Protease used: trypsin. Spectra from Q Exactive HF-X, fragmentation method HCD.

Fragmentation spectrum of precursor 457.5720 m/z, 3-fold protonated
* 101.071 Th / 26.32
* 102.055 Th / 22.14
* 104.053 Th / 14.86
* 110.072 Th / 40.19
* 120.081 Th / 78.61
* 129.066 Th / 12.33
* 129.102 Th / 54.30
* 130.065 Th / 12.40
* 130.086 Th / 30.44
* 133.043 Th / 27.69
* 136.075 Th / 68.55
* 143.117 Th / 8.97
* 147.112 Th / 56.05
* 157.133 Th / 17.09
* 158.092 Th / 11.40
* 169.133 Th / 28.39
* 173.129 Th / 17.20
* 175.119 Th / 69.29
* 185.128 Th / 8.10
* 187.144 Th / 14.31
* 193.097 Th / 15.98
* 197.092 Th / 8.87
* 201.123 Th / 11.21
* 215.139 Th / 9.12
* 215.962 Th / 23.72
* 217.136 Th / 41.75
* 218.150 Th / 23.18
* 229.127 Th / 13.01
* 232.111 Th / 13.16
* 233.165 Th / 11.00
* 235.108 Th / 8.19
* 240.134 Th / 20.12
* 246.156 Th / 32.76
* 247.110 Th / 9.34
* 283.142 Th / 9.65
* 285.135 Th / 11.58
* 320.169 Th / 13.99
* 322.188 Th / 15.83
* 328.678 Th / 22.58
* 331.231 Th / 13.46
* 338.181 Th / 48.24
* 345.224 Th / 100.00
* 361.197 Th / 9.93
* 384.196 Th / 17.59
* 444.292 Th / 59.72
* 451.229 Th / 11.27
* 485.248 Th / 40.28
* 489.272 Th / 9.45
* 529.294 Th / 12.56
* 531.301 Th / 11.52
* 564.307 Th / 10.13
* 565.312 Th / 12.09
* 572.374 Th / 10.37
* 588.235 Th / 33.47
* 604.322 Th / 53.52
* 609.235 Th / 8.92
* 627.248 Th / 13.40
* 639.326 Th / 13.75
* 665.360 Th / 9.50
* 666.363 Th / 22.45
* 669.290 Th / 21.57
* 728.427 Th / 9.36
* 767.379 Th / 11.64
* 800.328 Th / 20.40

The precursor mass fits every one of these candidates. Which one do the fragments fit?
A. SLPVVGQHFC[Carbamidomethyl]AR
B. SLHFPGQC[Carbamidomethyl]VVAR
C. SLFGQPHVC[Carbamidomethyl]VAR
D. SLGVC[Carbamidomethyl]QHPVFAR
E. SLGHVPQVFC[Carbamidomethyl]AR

B = SLHFPGQC[Carbamidomethyl]VVAR. Tally of matched b and y ions: 3 for A, 12 for B, 7 for C, 3 for D and 3 for E.

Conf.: 0.99
Ions assigned: 175.119 [y1]; 246.156 [y2]; 345.224 [y3]; 444.292 [y4]; 604.322 [y5]; 201.123 [b2]; 338.181 [b3]; 485.248 [b4]; 639.326 [b6]; 320.169 [b6(2+)]; 767.379 [b7]; 384.196 [b7(2+)]; 158.092 [y1-NH3]; 229.127 [y2-NH3]; 173.129 [a2]; 283.142 [internal PGQ]; 285.135 [internal HF]; 101.071 [Q immonium]; 110.072 [H immonium]; 120.081 [F immonium]; 133.043 [C(cam) immonium]